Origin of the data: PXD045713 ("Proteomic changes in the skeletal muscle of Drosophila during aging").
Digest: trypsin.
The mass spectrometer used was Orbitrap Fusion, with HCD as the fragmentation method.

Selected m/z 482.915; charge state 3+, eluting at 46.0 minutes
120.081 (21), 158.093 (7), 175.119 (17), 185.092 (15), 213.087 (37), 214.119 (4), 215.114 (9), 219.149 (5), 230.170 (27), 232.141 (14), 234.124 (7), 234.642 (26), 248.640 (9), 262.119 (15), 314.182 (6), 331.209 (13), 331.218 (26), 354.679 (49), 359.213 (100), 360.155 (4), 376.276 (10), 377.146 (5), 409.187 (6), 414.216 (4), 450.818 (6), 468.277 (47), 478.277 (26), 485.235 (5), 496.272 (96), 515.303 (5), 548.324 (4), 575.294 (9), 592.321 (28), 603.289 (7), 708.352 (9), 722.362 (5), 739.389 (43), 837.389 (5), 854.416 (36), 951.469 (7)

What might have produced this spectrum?
[+229.1629]-EHPDFNFVGR
Estimated confidence: confident, 99%
Runners-up: -

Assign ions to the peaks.
y1 +R (175.12), y2 +G (232.14), y3 +V (331.21), y4 +F (478.28), y5 +N (592.32), y6 +F (739.39), y7 +D (854.42), y8 +P (951.47), b1 +[+229.1629]-E (359.21), b2 +H (496.27), b2++ (248.64), b4 +PD (708.35), b4++ (354.68), b6++ +FN (485.24), y1-NH3 (158.09), y2-NH3 (215.11), y3-NH3 (314.18), y5-NH3 (575.29), y6-NH3 (722.36), y7-NH3 (837.39), a1 (331.22), a2 (468.28), PD-CO internal (185.09), PD internal (213.09), FN-CO internal (234.12), FN internal (262.12), PDF internal (360.16), DFN internal (377.15), FNF internal (409.19), imm(F) (120.08), whole tag (230.17)